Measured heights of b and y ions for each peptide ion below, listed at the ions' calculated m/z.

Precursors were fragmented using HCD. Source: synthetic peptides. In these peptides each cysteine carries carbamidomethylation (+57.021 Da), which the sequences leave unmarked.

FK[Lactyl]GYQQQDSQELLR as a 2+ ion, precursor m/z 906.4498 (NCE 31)
175.119=49.3% "y1"
288.203=24.0% "y2"
348.192=99.8% "b2"
401.287=24.0% "y3"
405.213=96.3% "b3"
476.730=1.0% "b7++"
530.330=22.5% "y4"
534.243=0.2% "b8++"
568.277=16.2% "b4"
658.388=11.6% "y5"
696.335=7.6% "b5"
732.857=1.0% "y12++"
745.420=46.4% "y6"
819.394=1.0% "b13++"
824.394=5.0% "b6"
832.916=4.0% "y13++"
860.447=41.2% "y7"
952.452=3.4% "b7"
988.506=51.8% "y8"
1067.479=1.4% "b8"
1116.564=61.8% "y9"
1244.623=48.4% "y10"
1282.570=0.2% "b10"
1407.686=13.8% "y11"
1411.612=1.2% "b11"
1464.708=100.0% "y12"
1524.697=0.5% "b12"
1664.824=0.2% "y13"

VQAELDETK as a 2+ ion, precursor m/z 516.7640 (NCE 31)
147.113=19.5% "y1"
228.134=69.7% "b2"
248.160=16.8% "y2"
299.171=20.5% "b3"
367.682=0.7% "y6++"
377.203=9.8% "y3"
428.214=2.2% "b4"
467.230=1.9% "y8++"
492.230=17.7% "y4"
605.314=17.4% "y5"
656.325=0.2% "b6"
734.357=12.5% "y6"
805.394=100.0% "y7"
933.452=8.2% "y8"

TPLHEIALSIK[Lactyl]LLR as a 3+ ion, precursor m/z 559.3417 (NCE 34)
175.119=31.5% "y1"
199.108=4.3% "b2"
288.203=22.1% "y2"
289.650=1.9% "b5++"
301.205=10.3% "y4++"
346.192=2.7% "b6++"
357.747=10.5% "y5++"
381.711=4.1% "b7++"
401.287=45.6% "y3"
438.253=2.2% "b8++"
449.251=7.9% "b4"
578.293=21.6% "b5"
601.403=100.0% "y4"
691.377=21.9% "b6"
714.487=41.7% "y5"
762.414=54.3% "b7"
801.519=76.5% "y6"
875.499=14.5% "b8"
914.603=16.8% "y7"
962.531=10.0% "b9"
985.640=6.4% "y8"

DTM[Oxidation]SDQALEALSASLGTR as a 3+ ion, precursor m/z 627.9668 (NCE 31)
175.119=74.5% "y1"
276.167=12.2% "y2"
333.188=36.7% "y3"
364.117=5.0% "b3"
446.272=12.1% "y4"
451.149=5.6% "b4"
533.304=37.2% "y5"
559.314=6.4% "y11++"
566.176=4.0% "b5"
604.341=50.4% "y6"
691.373=100.0% "y7"
694.235=12.2% "b6"
759.892=2.0% "y15++"
765.272=32.2% "b7"
804.457=31.0% "y8"
875.495=18.8% "y9"
878.356=12.3% "b8"
1004.537=16.5% "y10"
1007.399=12.4% "b9"
1078.436=11.5% "b10"
1117.621=1.4% "y11"
1191.520=1.3% "b11"

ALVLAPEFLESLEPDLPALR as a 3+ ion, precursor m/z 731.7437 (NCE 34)
175.119=15.5% "y1"
185.128=39.6% "b2"
284.197=32.7% "b3"
288.203=4.5% "y2"
391.232=17.5% "y7++"
397.281=8.1% "b4"
456.293=32.6% "y4"
468.318=5.1% "b5"
569.377=66.5% "y5"
684.404=9.7% "y6"
781.457=100.0% "y7"
841.482=3.6% "b8"
910.499=23.5% "y8"
1023.583=10.6% "y9"
1110.615=15.6% "y10"
1239.658=10.7% "y11"
1352.742=6.2% "y12"

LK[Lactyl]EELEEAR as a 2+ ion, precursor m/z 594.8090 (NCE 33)
175.119=65.1% "y1"
246.156=29.5% "y2"
314.207=49.3% "b2"
375.199=14.7% "y3"
443.250=12.7% "b3"
504.241=12.0% "y4"
617.325=21.4% "y5"
746.368=28.2% "y6"
875.411=100.0% "y7"
1075.527=9.7% "y8"

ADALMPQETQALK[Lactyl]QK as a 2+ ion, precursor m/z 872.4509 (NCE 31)
147.113=7.0% "y1"
187.071=11.5% "b2"
258.108=100.0% "b3"
275.171=6.8% "y2"
371.193=57.4% "b4"
444.761=1.4% "y7++"
475.287=19.3% "y3"
502.233=12.2% "b5"
509.282=0.6% "y8++"
573.312=1.1% "y9++"
588.372=14.0% "y4"
621.838=34.3% "y10++"
659.409=9.6% "y5"
687.358=5.6% "y11++"
735.369=1.3% "b13++"
787.467=4.4% "y6"
888.515=13.0% "y7"
1017.557=11.7% "y8"
1145.616=2.8% "y9"
1156.530=0.1% "b11"
1242.669=87.9% "y10"
1373.709=8.2% "y11"
1469.730=0.5% "b13"

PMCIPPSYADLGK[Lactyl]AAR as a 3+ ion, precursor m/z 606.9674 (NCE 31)
175.119=100.0% "y1"
246.156=21.2% "y2"
287.669=3.7% "y5++"
317.193=30.4% "y3"
389.131=3.4% "b3"
401.725=2.8% "y7++"
437.243=2.9% "y8++"
517.309=10.8% "y4"
562.291=9.0% "y10++"
574.331=68.1% "y5"
599.268=6.0% "b5"
610.817=4.0% "y11++"
659.344=13.0% "y12++"
687.415=32.4% "y6"
802.442=30.7% "y7"
822.892=4.2% "b15++"
873.479=15.7% "y8"
1036.542=1.9% "y9"
1123.574=8.1% "y10"

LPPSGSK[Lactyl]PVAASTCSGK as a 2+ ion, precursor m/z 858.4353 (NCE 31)
147.113=12.3% "y1"
204.134=9.5% "y2"
211.144=100.0% "b2"
291.166=5.1% "y3"
308.197=6.5% "b3"
395.229=15.4% "b4"
452.250=15.0% "b5"
539.282=4.2% "b6"
539.301=4.2% "b11++"
552.245=11.6% "y5"
632.814=6.3% "y12++"
739.398=23.7% "b7"
836.451=4.8% "b8"
1164.626=3.3% "b12"
1321.642=17.7% "y13"

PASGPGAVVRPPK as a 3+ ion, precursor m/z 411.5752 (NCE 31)
147.113=100.0% "y1"
169.097=28.3% "b2"
171.113=13.6% "y3++"
244.166=14.3% "y2"
249.163=8.9% "y4++"
313.151=15.2% "b4"
341.218=19.3% "y3"
383.750=2.4% "y7++"
410.203=4.3% "b5"
446.754=16.3% "b10++"
460.787=47.5% "y9++"
467.225=30.6% "b6"
489.298=24.6% "y10++"
495.280=2.0% "b11++"
497.319=24.0% "y4"
532.814=13.5% "y11++"
538.262=28.6% "b7"
543.806=1.2% "b12++"
568.333=25.2% "y12++"
596.388=51.6% "y5"
637.330=7.5% "b8"
695.456=22.0% "y6"
766.493=11.1% "y7"
823.515=11.0% "y8"
892.500=0.5% "b10"
920.568=2.6% "y9"

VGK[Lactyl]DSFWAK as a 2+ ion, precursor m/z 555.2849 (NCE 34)
147.113=20.2% "y1"
157.097=11.5% "b2"
218.150=23.2% "y2"
276.152=5.3% "y4++"
280.140=0.5% "b5++"
357.213=19.2% "b3"
377.182=0.5% "y6++"
404.229=29.2% "y3"
472.240=3.0% "b4"
477.240=12.6% "y7++"
482.232=0.7% "b8++"
505.751=4.1% "y8++"
551.298=9.5% "y4"
638.330=29.3% "y5"
706.341=2.5% "b6"
753.357=94.2% "y6"
892.420=1.3% "b7"
953.473=21.7% "y7"
963.457=1.5% "b8"
1010.494=100.0% "y8"

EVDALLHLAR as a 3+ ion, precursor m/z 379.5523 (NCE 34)
175.119=48.0% "y1"
229.118=1.3% "b2"
246.156=21.2% "y2"
248.653=60.7% "y4++"
305.195=20.4% "y5++"
359.240=55.4% "y3"
361.737=8.4% "y6++"
397.256=5.2% "y7++"
454.769=4.2% "y8++"
496.299=100.0% "y4"
609.383=68.7% "y5"
722.467=16.1% "y6"
793.504=3.2% "y7"

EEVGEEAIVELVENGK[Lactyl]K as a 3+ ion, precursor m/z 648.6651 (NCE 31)
147.113=100.0% "y1"
347.229=26.3% "y2"
358.161=10.9% "b3"
404.250=20.8% "y3"
415.182=8.3% "b4"
518.293=21.1% "y4"
544.225=7.7% "b5"
647.336=30.2% "y5"
673.268=4.6% "b6"
744.305=24.8% "b7"
746.404=19.8% "y6"
765.406=4.2% "y13++"
857.389=10.4% "b8"
859.488=11.7% "y7"
988.531=31.7% "y8"
1085.500=18.5% "b10"
1087.599=7.0% "y9"
1198.584=4.5% "b11"
1271.721=4.3% "y11"
1529.806=5.2% "y13"

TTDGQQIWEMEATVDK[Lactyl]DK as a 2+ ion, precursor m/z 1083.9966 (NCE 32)
147.113=1.4% "y1"
203.103=7.0% "b2"
262.140=3.8% "y2"
318.130=11.8% "b3"
462.256=25.1% "y3"
503.210=17.1% "b5"
577.283=57.5% "y4"
631.268=15.4% "b6"
676.351=17.4% "y5"
712.324=3.0% "y11++"
744.352=14.9% "b7"
777.399=26.8% "y6"
848.436=14.9% "y7"
925.435=0.9% "y15++"
930.432=8.4% "b8"
953.430=7.6% "b16++"
977.479=12.3% "y8"
1108.519=28.9% "y9"
1237.562=26.4% "y10"
1423.641=100.0% "y11"
1536.725=15.3% "y12"